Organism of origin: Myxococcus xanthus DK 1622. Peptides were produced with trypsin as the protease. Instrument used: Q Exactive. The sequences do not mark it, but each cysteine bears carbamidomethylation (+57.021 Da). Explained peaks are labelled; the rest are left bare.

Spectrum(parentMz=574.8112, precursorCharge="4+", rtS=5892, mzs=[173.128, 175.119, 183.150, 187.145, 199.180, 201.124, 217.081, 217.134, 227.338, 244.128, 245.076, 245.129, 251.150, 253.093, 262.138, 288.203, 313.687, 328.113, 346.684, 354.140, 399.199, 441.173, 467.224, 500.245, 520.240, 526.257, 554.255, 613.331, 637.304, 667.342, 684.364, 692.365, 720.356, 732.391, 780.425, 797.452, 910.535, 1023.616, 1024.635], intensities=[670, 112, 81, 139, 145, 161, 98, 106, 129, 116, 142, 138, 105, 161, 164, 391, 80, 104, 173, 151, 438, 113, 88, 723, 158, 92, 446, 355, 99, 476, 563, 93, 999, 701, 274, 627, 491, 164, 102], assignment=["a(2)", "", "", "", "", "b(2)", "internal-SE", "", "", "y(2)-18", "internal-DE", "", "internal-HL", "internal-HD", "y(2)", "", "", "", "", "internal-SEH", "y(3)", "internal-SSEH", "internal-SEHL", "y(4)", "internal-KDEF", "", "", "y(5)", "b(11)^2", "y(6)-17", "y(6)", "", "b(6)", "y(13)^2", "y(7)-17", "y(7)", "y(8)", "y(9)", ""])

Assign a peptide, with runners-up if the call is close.
SLKDEFISSEHLLLALTHDK
Conf.: near certain
Other possibilities: -

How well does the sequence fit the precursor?
That is an error of +2.0 ppm, since the calculated m/z is 574.8100.

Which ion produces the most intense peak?
For m/z 720.356, the assignment is b(6): the first 6 residues (SLKDEF), charge 1+.

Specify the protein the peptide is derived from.
Chaperone protein ClpB (clpB, A0A7Y4IJ11), residues 99 to 118.